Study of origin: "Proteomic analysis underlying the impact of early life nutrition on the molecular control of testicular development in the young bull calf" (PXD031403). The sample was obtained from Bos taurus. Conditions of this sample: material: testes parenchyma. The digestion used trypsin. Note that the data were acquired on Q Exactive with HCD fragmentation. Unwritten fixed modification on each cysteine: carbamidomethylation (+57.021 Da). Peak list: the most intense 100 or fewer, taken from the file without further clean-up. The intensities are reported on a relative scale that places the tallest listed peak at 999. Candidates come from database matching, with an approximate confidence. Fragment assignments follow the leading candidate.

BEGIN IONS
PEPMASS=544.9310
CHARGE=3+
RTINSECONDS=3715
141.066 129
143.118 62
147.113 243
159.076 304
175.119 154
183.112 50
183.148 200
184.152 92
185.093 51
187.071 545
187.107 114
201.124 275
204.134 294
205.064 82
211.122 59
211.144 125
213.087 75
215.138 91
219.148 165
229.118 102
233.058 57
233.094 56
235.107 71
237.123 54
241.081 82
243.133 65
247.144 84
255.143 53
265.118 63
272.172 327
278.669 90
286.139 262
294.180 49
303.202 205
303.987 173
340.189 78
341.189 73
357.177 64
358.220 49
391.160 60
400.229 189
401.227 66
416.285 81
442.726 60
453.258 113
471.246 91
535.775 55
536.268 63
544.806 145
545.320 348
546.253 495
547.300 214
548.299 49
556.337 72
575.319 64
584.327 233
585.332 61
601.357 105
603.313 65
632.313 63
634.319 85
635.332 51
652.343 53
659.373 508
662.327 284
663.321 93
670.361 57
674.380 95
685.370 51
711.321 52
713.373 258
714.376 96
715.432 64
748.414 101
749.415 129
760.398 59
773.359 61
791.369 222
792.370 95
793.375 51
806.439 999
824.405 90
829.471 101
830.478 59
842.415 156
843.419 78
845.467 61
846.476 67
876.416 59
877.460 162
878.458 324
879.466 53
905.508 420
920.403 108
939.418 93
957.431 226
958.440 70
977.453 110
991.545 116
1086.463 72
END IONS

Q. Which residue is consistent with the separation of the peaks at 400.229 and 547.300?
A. Observed difference: 147.071. Matching residue: phenylalanine (F). Residue mass: 147.068.

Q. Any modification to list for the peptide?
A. No, there is none to report.

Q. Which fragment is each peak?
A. 175.119 is y1, 272.172 is y2, 400.229 is y3, 547.300 is y4, 662.327 is y5, 791.369 is y6, 920.403 is y7, 471.246 is b4, 584.327 is b5, 713.373 is b6, 842.415 is b7, 255.143 is y2-NH3, 773.359 is y6-H2O, 211.122 is b2-NH3, 824.405 is b7-H2O, 556.337 is a5, 548.299 is y4 13C, 585.332 is b5 13C, 714.376 is b6 13C, 792.370 is y6 13C, 793.375 is y6 13C2, 843.419 is b7 13C

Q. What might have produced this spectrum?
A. ARWGLEEEDFQPR
ID confidence: 0.99

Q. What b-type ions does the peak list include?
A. b4, b5, b6 and b7.

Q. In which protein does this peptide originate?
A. Endoplasmic reticulum protein SC65 (P3H4, F1MC10), residues 346 to 358.

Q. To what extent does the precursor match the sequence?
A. The mass error is +1.2 ppm, as the calculated m/z is 544.9303.